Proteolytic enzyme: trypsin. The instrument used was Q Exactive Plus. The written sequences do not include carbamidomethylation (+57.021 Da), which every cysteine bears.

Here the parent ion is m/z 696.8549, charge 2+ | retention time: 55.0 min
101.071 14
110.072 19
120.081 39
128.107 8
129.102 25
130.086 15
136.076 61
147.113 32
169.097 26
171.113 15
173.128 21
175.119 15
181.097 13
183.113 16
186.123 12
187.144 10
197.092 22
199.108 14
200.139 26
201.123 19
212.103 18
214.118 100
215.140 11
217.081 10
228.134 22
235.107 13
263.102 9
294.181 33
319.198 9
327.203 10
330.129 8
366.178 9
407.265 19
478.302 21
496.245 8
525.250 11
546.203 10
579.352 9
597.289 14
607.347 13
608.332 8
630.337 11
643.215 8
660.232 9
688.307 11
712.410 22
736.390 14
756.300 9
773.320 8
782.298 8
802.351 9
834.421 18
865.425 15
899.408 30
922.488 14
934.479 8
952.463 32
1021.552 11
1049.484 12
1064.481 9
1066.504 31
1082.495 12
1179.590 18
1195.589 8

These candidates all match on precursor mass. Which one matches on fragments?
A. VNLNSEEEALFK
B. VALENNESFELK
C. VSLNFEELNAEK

A fits best. Matched b and y ions by option: 12 for A, 2 for B and 1 for C.

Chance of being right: 99%
Marked peaks:
147.113 → y1+
294.181 → y2+
407.265 → y3+
478.302 → y4+
607.347 → y5+
736.390 → y6+
865.425 → y7+
952.463 → y8+
1066.504 → y9+
1179.590 → y10+
214.118 → b2+
327.203 → b3+
129.102 → y1-H2O+
130.086 → y1-NH3+
1049.484 → y9-NH3+
197.092 → b2-NH3+
1082.495 → b10-NH3+
186.123 → a2+
200.139 → int. NL-CO
217.081 → int. SE
228.134 → int. NL
330.129 → int. EEA
120.081 → Imm-F
Probably co-isolated: GNPTVEVDLFTAK, 2+, precursor 695.87. Ions: y3+ 319.198, y5+ 579.352, y8+ 922.488, y9+ 1021.552